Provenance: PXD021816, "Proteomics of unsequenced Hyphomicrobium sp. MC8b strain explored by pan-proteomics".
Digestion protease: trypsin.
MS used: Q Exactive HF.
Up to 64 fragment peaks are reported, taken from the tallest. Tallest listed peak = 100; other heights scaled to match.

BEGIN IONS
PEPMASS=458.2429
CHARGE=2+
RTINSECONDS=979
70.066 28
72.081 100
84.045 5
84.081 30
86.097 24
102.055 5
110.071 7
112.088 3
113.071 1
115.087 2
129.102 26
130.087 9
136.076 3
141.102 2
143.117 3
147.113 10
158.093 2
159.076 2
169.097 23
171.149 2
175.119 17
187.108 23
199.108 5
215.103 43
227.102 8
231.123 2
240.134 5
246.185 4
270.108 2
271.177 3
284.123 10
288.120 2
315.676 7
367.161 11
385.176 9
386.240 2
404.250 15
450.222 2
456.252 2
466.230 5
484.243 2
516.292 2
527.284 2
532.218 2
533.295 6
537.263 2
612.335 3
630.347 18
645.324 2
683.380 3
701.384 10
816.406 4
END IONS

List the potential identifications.
VDAPEGTVK [firm, 99%]

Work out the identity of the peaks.
immonium V	72.081
b(2)	215.103
immonium K-NH3	84.081
immonium P	70.066
y(1)-H2O	129.102
int(AP)	169.097
a(2)	187.108
y(6)	630.347
y(4)	404.250
y(1)	147.113
y(7)	701.384
int(DAP)	284.123
int(PEGT)	385.176
y(1)-NH3	130.087
int(PE)	227.102
y(6) 2+	315.676
y(5)	533.295
int(PE-CO)	199.108
immonium E-H2O	84.045
immonium E	102.055
y(8)	816.406
y(2)	246.185
y(6)-H2O	612.335
y(7)-H2O	683.380
int(AP-CO)	141.102
int(PEGTV)	484.243
int(EGT-H2O)	270.108
int(GT)	159.076
y(4)-H2O	386.240
int(EGT)	288.120

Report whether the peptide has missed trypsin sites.
Zero.

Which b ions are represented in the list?
b2.

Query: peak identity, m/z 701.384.
m/z 701.384 corresponds to y(7), i.e. the last 7 residues (APEGTVK), charge 1+.